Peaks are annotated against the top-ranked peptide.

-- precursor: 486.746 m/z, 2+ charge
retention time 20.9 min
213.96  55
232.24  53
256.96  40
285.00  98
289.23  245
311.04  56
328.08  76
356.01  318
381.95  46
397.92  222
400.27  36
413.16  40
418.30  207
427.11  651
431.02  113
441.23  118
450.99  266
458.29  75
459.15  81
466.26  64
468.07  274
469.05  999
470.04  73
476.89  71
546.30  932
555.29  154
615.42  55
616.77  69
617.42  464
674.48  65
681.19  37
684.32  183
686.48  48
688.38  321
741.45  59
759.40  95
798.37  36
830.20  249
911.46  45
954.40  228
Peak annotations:
- 232.24: y2
- 285.00: b4
- 289.23: y3
- 328.08: a5
- 356.01: b5
- 400.27: y4-H2O
- 418.30: y4
- 427.11: b6
- 466.26: b7-H2O
- 546.30: y6
- 555.29: b8
- 617.42: y7
- 684.32: b9
- 688.38: y8
- 759.40: y9
- 798.37: b11
- 830.20: y10
Hits:
#1 AAAAAAGAEGGR (confident)
Chemical formula: C38H65N15O15
Theoretical neutral mass: 971.4785 Da
Backbone bonds with an ion: 9 of 11
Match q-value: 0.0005
Protein: Major ampullate spidroin 3B variant 1 (MaSp3B1, A0A8X6QY90)
Species: Nephila pilipes
Observed mass: 971.477 Da
Residues whose order the peaks leave open: G7-A8

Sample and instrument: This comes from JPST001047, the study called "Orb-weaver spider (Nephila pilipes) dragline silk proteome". Source organism: Nephila pilipes. Sample details: material: dragline silk. The protease used was trypsin. Acquisition instrument: LTQ Orbitrap. Low-resolution MS/MS; allow 0.5 m/z on fragment masses.